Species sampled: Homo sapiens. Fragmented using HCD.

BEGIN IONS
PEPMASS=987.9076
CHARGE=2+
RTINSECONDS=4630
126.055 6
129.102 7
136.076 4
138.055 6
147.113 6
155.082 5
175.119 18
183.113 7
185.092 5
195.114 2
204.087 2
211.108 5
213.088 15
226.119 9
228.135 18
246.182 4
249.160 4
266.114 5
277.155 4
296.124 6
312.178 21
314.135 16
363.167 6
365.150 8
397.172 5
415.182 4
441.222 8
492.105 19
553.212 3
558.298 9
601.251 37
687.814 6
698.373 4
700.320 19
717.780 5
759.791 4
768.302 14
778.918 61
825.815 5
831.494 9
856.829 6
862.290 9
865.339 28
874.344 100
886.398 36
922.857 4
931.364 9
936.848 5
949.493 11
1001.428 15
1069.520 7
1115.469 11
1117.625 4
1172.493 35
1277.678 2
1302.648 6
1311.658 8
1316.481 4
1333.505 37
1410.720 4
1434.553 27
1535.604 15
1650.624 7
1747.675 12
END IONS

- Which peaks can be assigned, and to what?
  175.119 [y1 +R], 312.178 [y2 +H], 441.222 [y3 +E], 601.251 [y4 +C[+57.0215]], 700.320 [y5 +V], 886.398 [y6 +W], 1001.428 [y7 +D], 1333.505 [y10 +C[+57.0215]GN[+0.9840]], 1434.553 [y11 +T], 717.780 [y11++], 1535.604 [y12 +T], 768.302 [y12++], 1650.624 [y13 +D], 825.815 [y13++], 1747.675 [y14 +P], 874.344 [y14++], 931.364 [y15++ +N], 228.135 [b2 +IN], 1316.481 [y10-NH3], 759.791 [y12-NH3++], 865.339 [y14-H2O++], 922.857 [y15-NH3++], 211.108 [b2-NH3], 185.092 [PD-CO internal], 213.088 [PD internal], 296.124 [PDT-H2O internal], 314.135 [PDT internal], 415.182 [PDTT internal]

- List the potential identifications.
  INPDTTC[+57.0215]GN[+0.9840]DWVC[+57.0215]EHR
P(correct): 99%

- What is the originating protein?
  Pancreatic alpha-amylase (AMY2A, P04746), residues 387 to 402; the same sequence is also encoded elsewhere (other genes: 4).

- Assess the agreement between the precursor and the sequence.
  Computed m/z 987.9071, giving +0.5 ppm error.

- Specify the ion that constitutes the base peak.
  That's y14++ at m/z 874.344, in other words the last 14 residues (PDTTCGNDWVCEHR), charge 2+.

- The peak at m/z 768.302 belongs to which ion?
  Peak m/z 768.302 -> y12++: the last 12 residues (TTCGNDWVCEHR), charge 2+.